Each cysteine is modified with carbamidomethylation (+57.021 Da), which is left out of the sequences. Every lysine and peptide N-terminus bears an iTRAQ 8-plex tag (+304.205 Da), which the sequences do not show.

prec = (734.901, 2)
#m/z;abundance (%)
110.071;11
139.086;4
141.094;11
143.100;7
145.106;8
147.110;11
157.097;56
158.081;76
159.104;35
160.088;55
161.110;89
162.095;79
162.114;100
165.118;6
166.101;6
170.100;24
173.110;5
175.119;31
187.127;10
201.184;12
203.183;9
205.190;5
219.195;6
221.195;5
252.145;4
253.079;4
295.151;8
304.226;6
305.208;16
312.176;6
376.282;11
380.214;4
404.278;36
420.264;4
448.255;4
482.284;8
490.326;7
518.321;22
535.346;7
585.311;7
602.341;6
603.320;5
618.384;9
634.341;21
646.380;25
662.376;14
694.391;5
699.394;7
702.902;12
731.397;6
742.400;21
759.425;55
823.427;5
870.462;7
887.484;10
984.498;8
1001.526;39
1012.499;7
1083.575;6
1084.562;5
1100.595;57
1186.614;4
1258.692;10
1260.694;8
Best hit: VNQPPM[+15.9949]GLHR [confident]
Mods: oxidation on M6
Elemental formula: C56[13C]7H105N20[15N]O17S
Monoisotopic mass: 1467.7923 Da
Explained intensity: 25%
Bond coverage: 6 of 9
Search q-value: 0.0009
Source protein: Large ribosomal subunit protein uL15/eL18 domain-containing protein (PTTT1_LOCUS36410, A0A8J9SA13)
Residues: 59-68
Species: Phaeodactylum tricornutum
Observed mass: 1467.787 Da
Annotation: 110.071 imm. H | 175.119 y1 | 295.151 y2-NH3 | 312.176 y2 | 376.282 a1 | 404.278 b1 | 482.284 y4 | 490.326 a2 | 518.321 b2 | 618.384 a3 | 646.380 b3 | 702.902 precursor-CH4SO^2 | 759.425 y7-CH4SO | 823.427 y7 | 887.484 y8-CH4SO | 1001.526 y9-CH4SO

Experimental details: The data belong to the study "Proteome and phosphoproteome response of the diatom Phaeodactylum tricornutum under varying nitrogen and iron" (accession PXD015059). The sample material stems from Phaeodactylum tricornutum. Peptides were produced with trypsin as the protease. Spectra were acquired on LTQ Orbitrap Velos.